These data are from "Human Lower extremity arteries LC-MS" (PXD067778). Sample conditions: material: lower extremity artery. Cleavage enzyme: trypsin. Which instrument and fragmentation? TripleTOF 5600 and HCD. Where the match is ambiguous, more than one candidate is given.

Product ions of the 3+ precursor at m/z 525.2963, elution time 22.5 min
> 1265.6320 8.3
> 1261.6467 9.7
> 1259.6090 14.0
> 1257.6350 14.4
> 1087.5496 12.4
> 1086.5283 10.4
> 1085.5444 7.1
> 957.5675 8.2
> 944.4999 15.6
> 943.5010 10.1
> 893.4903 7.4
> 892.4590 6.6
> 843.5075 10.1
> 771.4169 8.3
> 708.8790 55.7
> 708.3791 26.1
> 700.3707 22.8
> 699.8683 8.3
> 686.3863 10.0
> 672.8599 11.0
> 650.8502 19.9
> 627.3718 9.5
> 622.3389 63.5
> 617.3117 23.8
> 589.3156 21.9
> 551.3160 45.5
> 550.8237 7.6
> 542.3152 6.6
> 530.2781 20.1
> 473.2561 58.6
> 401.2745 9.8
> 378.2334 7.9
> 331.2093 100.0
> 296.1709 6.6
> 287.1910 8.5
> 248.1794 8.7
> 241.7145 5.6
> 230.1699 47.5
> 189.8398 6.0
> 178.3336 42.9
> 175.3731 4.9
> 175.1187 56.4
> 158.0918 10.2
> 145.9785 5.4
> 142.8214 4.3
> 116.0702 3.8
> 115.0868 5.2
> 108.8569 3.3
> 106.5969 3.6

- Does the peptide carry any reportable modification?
  Yes, it is modified: a TMT 6/10/11-plex tag on the N-terminus and a TMT 6/10/11-plex tag on K8.

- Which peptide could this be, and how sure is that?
  1. [+229.1629]-GADGSPGK[+229.1629]DGVR	99%

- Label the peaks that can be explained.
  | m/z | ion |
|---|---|
| 175.1187 | y1+ +R |
| 331.2093 | y3+ +GV |
| 957.5675 | y7+ |
| 551.3160 | y9++ +GS |
| 287.1910 | b1+ +[+229.1629]-G |
| 473.2561 | b3+ +AD |
| 530.2781 | b4+ +G |
| 617.3117 | b5+ +S |
| 622.3389 | b9++ |
| 650.8502 | b10++ +G |
| 158.0918 | y1-NH3+ |
| 542.3152 | y9-H2O++ |
| 589.3156 | a5+ |
| 627.3718 | PGK[+229.1629]D internal |
| 230.1699 | cleaved tag |

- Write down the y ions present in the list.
  y1, y3, y7 and y9.

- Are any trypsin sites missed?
  Number missed: 1, directly after K8.

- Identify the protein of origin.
  Collagen alpha-1(I) chain (COL1A1, P02452), residues 752 to 763.

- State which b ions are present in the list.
  b1, b3, b4, b5, b9 and b10.